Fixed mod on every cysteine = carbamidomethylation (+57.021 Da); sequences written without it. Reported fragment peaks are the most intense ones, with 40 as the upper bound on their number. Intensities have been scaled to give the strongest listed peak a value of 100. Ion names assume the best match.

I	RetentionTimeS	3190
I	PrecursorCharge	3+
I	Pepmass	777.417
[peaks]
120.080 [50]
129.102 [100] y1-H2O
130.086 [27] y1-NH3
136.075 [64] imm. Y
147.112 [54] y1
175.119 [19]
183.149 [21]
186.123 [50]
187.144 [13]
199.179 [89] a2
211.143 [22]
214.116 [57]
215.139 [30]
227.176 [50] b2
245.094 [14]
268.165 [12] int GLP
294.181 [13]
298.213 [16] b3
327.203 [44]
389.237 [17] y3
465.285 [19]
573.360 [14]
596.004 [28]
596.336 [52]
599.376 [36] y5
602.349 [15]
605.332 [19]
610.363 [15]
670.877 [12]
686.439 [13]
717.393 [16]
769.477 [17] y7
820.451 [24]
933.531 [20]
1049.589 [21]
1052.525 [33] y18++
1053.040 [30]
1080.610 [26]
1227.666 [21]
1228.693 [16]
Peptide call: ILAMDVNRENYELGLPIIEK
Match probability: 0.90
Chemical formula: C104H172N26O32S | Calculated monoisotopic mass: 2329.2352 Da | Share of listed intensity explained: 43% | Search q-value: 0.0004 | Taxon: Arabidopsis thaliana | Observed mass: 2329.229 Da

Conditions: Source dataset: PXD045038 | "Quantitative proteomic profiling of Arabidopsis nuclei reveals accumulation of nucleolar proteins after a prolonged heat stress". This sample is of Arabidopsis thaliana origin. The study asks how heat stress changes the nuclear proteome of Arabidopsis seedlings. Nuclei were isolated from 15-day-old Col-0 seedlings at 22 °C, after 37 °C for 4 h or 24 h, and after 24 h recovery at 22 °C, with three biological replicates each, and analysed by label-free quantification. Recorded for this sample: strain: Col-0; material: seedling nuclei; time: 15-day-old seedlings; medium: MS medium with 1% sucrose; extract: nuclear protein extract. Digested with trypsin. Measured on Q Exactive Plus.